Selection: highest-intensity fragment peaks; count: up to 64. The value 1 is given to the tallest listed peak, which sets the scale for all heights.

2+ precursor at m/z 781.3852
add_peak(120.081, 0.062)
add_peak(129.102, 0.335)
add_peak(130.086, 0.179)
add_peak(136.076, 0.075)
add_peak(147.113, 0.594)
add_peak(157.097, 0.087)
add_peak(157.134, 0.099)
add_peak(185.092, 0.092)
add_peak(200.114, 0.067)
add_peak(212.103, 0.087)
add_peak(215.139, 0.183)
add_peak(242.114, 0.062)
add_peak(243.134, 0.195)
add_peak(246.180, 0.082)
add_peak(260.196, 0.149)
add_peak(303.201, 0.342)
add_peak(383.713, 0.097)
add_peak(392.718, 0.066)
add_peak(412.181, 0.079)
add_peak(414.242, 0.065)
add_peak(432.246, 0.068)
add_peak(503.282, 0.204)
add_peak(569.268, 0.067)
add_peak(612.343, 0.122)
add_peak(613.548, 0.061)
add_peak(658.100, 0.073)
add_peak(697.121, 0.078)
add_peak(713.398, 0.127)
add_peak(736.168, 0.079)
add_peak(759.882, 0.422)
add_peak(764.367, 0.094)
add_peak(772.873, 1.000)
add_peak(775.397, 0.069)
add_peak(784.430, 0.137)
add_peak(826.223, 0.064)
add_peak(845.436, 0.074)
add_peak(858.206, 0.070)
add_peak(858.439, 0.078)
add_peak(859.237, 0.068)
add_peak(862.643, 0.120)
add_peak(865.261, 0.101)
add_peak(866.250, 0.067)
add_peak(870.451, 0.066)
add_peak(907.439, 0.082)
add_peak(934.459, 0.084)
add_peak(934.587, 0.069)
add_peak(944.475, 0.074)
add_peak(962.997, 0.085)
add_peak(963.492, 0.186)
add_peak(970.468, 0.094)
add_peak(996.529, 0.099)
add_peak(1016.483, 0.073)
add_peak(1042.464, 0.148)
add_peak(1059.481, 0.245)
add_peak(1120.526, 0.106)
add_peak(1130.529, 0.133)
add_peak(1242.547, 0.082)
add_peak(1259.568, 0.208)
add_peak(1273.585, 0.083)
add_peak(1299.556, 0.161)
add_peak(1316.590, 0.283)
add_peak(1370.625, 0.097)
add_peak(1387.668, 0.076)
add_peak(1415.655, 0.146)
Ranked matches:
1. (+43.01)-RLEGLTAC(+57.02)DAEGVK - favoured, 80%
Measured neutral mass: 1560.756 Da
Fragment annotation: 129.102 = y_1-H2O, 130.086 = y_1-NH3, 147.113 = y_1, 157.097 = internal-GV, 200.114 = b_1, 215.139 = internal-LT, 243.134 = internal-LE, 246.180 = y_2, 303.201 = y_3, 383.713 = b_7-H2O(2+), 392.718 = b_7(2+), 414.242 = a_3, 432.246 = y_4, 503.282 = y_5, 612.343 = b_5, 713.398 = b_6, 772.873 = p-NH3(2+), 784.430 = b_7, 944.475 = b_8, 1042.464 = b_9-NH3, 1059.481 = b_9, 1120.526 = y_11, 1130.529 = b_10, 1242.547 = b_11-NH3, 1259.568 = b_11, 1299.556 = b_12-NH3, 1316.590 = b_12, 1387.668 = a_13, 1415.655 = b_13

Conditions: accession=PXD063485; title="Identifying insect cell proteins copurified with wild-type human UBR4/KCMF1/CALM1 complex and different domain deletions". In terms of species, the sample is from Trichoplusia ni. Experimental condition: strain: High Five cells; material: purified recombinant human UBR4/KCMF1/CALM1 complex with copurified insect proteins; extract: HisTrap affinity and size-exclusion purification. enzyme=trypsin. Fragment spectra were generated by HCD and measured on Orbitrap Exploris 480.